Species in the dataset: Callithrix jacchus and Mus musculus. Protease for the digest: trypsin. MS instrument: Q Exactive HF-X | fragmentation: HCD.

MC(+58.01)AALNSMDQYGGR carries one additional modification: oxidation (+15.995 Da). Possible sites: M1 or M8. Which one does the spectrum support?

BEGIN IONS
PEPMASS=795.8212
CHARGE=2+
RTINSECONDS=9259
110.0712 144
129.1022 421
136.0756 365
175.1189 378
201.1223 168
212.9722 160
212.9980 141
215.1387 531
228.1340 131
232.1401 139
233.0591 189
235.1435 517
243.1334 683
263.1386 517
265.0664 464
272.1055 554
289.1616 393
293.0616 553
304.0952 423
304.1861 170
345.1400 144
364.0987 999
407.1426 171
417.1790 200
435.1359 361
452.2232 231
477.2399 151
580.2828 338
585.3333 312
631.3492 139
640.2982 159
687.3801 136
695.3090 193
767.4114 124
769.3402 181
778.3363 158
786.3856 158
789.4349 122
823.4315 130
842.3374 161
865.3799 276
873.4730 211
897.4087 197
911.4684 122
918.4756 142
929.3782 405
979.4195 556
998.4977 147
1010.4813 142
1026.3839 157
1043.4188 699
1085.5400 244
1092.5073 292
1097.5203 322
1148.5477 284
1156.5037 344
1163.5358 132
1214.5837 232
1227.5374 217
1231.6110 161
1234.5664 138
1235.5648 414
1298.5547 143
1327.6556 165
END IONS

Site: M8. Peptide: MC(+58.01)AALNSM(+15.99)DQYGGR. Checked against b2 at 293.0616, b3 at 364.0987 and y9 at 1043.4188: M8 fits, no fit for M1.

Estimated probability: 99%
Peak annotations:
imm. Y: 136.08
y1: 175.12
y2: 232.14
a2: 265.07
y3: 289.16
b2: 293.06
int C(+58.01)AA: 304.10
b3: 364.10
a4: 407.14
int C(+58.01)AAL: 417.18
b4: 435.14
y4: 452.22
y5: 580.28
y6: 695.31
y7: 842.34
y8-CH4SO: 865.38
y8: 929.38
y9-CH4SO: 979.42
y9-NH3: 1026.38
y9: 1043.42
y10-CH4SO: 1092.51
y10: 1156.50
y11-CH4SO: 1163.54
y11: 1227.54
Another precursor seems to contribute: SSSTMSLQEYGTSGR [z=2] - y5 477.24, y8 897.41, y9 1010.48, y10 1097.52